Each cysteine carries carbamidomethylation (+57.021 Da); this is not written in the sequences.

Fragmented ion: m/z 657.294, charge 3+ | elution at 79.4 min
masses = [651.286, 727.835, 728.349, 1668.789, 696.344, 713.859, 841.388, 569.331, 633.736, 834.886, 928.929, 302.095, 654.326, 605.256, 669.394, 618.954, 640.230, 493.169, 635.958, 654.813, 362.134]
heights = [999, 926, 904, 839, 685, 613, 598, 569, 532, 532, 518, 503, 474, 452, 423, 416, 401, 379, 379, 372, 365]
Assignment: DGEDVM(ox)FDETFVHWVK
P(correct): 60%
Measured neutral mass: 1968.860 Da
Explained peaks:
302.10	b3+
362.13	int(DVM(ox))
635.96	p-CH4SO+++
651.29	p-H2O+++
654.33	y10++
727.84	y11++
834.89	y13++
1668.79	y13+

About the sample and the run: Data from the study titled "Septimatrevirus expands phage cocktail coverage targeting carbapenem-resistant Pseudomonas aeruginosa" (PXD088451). Proteins were digested with trypsin. Spectra from timsTOF HT.